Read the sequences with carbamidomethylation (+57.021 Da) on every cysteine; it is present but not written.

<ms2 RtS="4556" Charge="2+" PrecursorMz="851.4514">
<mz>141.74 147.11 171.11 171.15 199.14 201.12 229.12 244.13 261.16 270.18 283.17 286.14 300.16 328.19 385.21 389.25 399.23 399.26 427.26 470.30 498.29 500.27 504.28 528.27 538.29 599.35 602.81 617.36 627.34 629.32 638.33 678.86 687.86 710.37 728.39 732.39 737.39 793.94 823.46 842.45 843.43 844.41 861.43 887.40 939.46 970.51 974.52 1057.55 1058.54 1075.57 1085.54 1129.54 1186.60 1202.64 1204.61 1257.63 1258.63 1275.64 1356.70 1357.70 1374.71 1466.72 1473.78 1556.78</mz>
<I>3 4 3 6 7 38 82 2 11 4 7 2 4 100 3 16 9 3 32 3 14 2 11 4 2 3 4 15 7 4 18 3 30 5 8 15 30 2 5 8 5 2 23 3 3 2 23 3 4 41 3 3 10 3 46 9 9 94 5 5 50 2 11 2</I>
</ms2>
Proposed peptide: DIVVAETLEDLDKNK
Estimated probability: 0.99
Modified residues: none
Theoretical neutral mass: 1700.8832 Da
Error: +2.9 ppm
Bonds covered: 14 of 14
Measured neutral mass: 1700.888 Da
Order not fixed by the main ion series: none
Marked peaks: {"y(1)": 147.11, "VA internal": 171.11, "VV-CO internal": 171.15, "VV internal": 199.14, "a(2)": 201.12, "b(2)": 229.12, "y(2)-NH3": 244.13, "y(2)": 261.16, "VVA internal": 270.18, "VAE internal": 300.16, "b(3)": 328.19, "y(3)": 389.25, "VVAE internal": 399.23, "a(4)": 399.26, "b(4)": 427.26, "a(5)": 470.30, "b(5)": 498.29, "y(4)": 504.28, "y(9)++": 538.29, "a(6)": 599.35, "y(10)++": 602.81, "y(5)": 617.36, "b(6)": 627.34, "y(11)-H2O++": 629.32, "y(11)++": 638.33, "y(12)-H2O++": 678.86, "y(12)++": 687.86, "b(7)-H2O": 710.37, "b(7)": 728.39, "y(6)": 732.39, "y(13)++": 737.39, "y(14)++": 793.94, "b(8)-H2O": 823.46, "p-H2O++": 842.45, "y(7)-H2O": 843.43, "y(7)-NH3": 844.41, "y(7)": 861.43, "b(9)": 970.51, "y(8)": 974.52, "y(9)-H2O": 1057.55, "y(9)-NH3": 1058.54, "y(9)": 1075.57, "b(10)": 1085.54, "y(10)-H2O": 1186.60, "y(10)": 1204.61, "y(11)-H2O": 1257.63, "y(11)-NH3": 1258.63, "y(11)": 1275.64, "y(12)-H2O": 1356.70, "y(12)-NH3": 1357.70, "y(12)": 1374.71, "y(13)": 1473.78}

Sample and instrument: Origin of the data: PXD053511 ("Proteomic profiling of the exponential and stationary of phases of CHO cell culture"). The sample comes from Cricetulus griseus. Cells treated briefly with cycloheximide, pelleted, RIPA lysis with sonication, semi-automated SP3 tryptic digestion; nano-LC C18 (50 cm PepMap) 140 min gradient, Orbitrap Eclipse positive-mode DDA with HCD, Orbitrap MS2. Sample conditions: strain: CHO-K1GS (non-antibody producing); material: cell pellet; medium: CD FortiCHO with 4 mM L-glutamine; treatment: cycloheximide before harvest; dose: 100 µg/ml for 5 min; time: 96 h (exponential phase). The peptides result from digestion with trypsin. The instrument was Orbitrap Eclipse, and the fragmentation method was HCD.